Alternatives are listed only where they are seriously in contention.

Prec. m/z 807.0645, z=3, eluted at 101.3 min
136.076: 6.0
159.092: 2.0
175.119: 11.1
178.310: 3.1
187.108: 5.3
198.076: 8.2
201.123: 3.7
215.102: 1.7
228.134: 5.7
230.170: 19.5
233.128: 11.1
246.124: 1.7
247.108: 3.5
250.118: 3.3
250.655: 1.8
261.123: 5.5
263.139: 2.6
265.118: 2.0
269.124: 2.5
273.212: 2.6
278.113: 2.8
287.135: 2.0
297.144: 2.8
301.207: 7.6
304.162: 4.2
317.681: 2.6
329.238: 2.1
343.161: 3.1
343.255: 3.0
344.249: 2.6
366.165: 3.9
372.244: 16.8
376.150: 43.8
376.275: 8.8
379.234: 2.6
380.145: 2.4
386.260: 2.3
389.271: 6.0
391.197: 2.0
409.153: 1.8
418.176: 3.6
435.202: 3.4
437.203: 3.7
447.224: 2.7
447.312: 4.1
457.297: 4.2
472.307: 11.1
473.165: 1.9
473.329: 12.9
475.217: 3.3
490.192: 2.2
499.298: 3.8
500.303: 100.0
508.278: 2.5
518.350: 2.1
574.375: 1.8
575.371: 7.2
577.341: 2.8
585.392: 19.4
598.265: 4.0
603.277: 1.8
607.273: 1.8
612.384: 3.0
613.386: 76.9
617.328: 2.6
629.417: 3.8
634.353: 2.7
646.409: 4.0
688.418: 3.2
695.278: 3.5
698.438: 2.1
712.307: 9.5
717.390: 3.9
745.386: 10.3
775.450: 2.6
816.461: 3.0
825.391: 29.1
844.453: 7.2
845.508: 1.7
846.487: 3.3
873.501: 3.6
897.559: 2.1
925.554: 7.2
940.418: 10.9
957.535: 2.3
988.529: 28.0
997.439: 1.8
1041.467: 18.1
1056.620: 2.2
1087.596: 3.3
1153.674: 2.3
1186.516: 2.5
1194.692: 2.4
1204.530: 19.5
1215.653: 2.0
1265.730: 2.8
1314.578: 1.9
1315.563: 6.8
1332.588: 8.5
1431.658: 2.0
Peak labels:
175.119 y_1 +R
304.162 y_2 +E
435.202 y_3 +M
598.265 y_4 +Y
712.307 y_5 +N
825.391 y_6 +I
940.418 y_7 +D
1041.467 y_8 +T
1204.530 y_9 +Y
1332.588 y_10 +Q
1431.658 y_11 +V
301.207 b_1 +[+229.1629]-A
372.244 b_2 +A
500.303 b_3 +Q
613.386 b_4 +I
873.501 b_6 +PY
988.529 b_7 +D
1087.596 b_8 +V
1215.653 b_9 +Q
287.135 y_2-NH3
418.176 y_3-NH3
695.278 y_5-NH3
1186.516 y_9-H2O
1314.578 y_10-H2O
1315.563 y_10-NH3
273.212 a_1
344.249 a_2
472.307 a_3
585.392 a_4
845.508 a_6
187.108 int DV-CO
215.102 int DV
228.134 int VQ
233.128 int PY-CO
247.108 int YT-H2O
250.118 int NY-CO
261.123 int PY
265.118 int YT
278.113 int NY
343.161 int DVQ
376.150 int PYD
380.145 int YTD
391.197 int VQY
409.153 int NYM
475.217 int PYDV
603.277 int PYDVQ
136.076 imm(Y)
230.170 tag ion
Peptide call: [+229.1629]-AAQIPYDVQYTDINYMER 0.99
Molecular formula: C105[13C]4H164N25[15N]O34S
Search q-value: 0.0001
Neutral mass: 2418.172 Da
Order not fixed by the main ion series: P5-Y6

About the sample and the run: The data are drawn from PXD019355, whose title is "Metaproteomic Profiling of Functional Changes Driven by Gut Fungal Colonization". Derived from Mus musculus. Sample conditions: material: jejunal tissue. Enzymatic digestion was performed using trypsin. The mass spectrometer used was Orbitrap Fusion Lumos, with HCD as the fragmentation method.